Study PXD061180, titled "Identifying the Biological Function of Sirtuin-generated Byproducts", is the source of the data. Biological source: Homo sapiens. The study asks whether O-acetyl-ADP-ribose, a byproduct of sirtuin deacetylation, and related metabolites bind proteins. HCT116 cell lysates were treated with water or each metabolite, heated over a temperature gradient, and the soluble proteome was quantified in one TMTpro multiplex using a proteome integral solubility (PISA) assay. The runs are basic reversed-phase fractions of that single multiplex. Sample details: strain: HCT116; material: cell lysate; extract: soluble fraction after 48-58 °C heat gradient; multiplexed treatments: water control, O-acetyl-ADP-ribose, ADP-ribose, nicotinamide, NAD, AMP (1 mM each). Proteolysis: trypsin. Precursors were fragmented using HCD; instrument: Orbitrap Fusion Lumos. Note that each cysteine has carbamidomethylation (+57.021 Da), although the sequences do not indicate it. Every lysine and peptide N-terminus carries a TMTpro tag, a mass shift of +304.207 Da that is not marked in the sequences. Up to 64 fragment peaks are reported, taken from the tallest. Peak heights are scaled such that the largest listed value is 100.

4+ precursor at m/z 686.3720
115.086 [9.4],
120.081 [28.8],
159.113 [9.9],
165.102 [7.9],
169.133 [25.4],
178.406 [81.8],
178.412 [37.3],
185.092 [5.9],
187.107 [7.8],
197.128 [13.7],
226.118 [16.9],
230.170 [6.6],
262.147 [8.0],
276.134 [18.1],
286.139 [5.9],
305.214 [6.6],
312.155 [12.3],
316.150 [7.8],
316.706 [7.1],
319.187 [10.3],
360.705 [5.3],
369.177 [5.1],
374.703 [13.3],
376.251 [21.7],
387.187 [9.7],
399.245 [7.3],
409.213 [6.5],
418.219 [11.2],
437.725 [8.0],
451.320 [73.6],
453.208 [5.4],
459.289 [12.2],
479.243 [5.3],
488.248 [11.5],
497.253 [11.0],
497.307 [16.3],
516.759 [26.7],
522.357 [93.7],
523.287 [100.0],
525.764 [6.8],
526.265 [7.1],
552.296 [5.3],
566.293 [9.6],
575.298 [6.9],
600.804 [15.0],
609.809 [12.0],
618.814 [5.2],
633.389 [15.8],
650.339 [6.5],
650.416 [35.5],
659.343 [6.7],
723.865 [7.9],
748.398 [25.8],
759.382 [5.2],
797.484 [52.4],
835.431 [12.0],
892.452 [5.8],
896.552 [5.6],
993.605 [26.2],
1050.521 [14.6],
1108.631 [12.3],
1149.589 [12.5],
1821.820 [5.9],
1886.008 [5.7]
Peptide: AM[Oxidation]PQSGTGVSVEAVDPVFQAK
Match probability: 99%
Not ruled out: none in contention
Molecular formula: C108[13C]14H198N26[15N]4O38S; Calculated mass: 2741.4555 Da; Intensity explained: 64%; Bond coverage: 14 of 20; Observed mass: 2741.459 Da; Order not shown by the fragments: P3-Q4, T7-G8, S10-V14
Ion assignments: 120.081 (imm(F)); 159.113 (internal-VS-CO); 169.133 (internal-PV-CO); 187.107 (internal-VS); 197.128 (internal-PV); 226.118 (internal-PQ); 276.134 (internal-FQ); 286.139 (internal-AVD); 305.214 (intact tag); 312.155 (internal-VDP); 316.150 (internal-SVE); 376.251 (b1+); 387.187 (internal-SVEA); 399.245 (y4++); 451.320 (y1+); 459.289 (b2-CH4SO+); 497.307 (y6++); 522.357 (y2+); 523.287 (b2+); 633.389 (y3-NH3+); 650.416 (y3+); 748.398 (b4+); 797.484 (y4+); 835.431 (b5+); 892.452 (b6+); 896.552 (y5+); 993.605 (y6+); 1050.521 (b8+); 1108.631 (y7+); 1149.589 (b9+)